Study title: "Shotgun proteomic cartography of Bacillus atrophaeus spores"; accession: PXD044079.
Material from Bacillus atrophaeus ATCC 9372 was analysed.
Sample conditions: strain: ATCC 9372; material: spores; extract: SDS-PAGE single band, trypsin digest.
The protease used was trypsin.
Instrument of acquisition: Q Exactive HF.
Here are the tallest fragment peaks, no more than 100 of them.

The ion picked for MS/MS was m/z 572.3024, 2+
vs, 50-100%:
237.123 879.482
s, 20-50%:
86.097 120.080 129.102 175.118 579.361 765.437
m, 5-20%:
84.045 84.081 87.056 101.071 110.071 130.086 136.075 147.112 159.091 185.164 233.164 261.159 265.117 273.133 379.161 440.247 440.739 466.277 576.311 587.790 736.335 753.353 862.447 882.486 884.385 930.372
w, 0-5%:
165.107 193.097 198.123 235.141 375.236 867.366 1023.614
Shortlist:
1. TYNWIYKR [0.99]
Chemical formula: C55H78N14O13
Error: +2.6 ppm
Bonds covered: 5 of 7
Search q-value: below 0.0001
From protein: Choline dehydrogenase (BATR1942_13340, A0ABM5M0C2)
Measured neutral mass: 1142.590 Da
Peak assignments:
ion	m/z
y1	175.118
y3	466.277
y4	579.361
y5	765.437
y6	879.482
y6²⁺	440.247
b2	265.117
b3	379.161
y6-NH3	862.447
a2	237.123
K-NH3 immonium	84.081
L/I immonium	86.097
N immonium	87.056
Y immonium	136.075
W immonium	159.091